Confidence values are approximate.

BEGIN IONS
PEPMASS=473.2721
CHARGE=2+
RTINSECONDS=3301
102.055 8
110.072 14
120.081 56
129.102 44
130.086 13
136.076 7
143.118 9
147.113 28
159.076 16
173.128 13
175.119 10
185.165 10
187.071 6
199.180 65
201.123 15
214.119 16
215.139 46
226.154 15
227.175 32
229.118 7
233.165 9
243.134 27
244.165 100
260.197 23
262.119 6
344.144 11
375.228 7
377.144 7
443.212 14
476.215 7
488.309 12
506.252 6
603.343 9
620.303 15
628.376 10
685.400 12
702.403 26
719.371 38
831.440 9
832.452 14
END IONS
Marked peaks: 120.081 = immonium F | 129.102 = y1-H2O | 130.086 = y1-NH3 | 147.113 = y1 | 199.180 = a2 | 214.119 = int. VN | 226.154 = y2-H2O | 227.175 = b2 | 244.165 = y2 | 262.119 = int. NF | 377.144 = int. NFD | 476.215 = int. VNFD | 620.303 = y5 | 719.371 = y6 | 832.452 = y7
Plausible peptides:
  LLVNFDPK: secure
Mods: none; Calculated monoisotopic mass: 944.5331 Da; Precursor mass error: -3.7 ppm; Protein: Dynein axonemal heavy chain 8 (DNAH8, Q96JB1); Location: 597-604; Precursor neutral mass: 944.530 Da; Order taken from the database: N4-D6

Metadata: The sample comes from Homo sapiens. The sample: material: ejaculated spermatozoa. Cleaved with trypsin. Tandem mass spectra were obtained by HCD.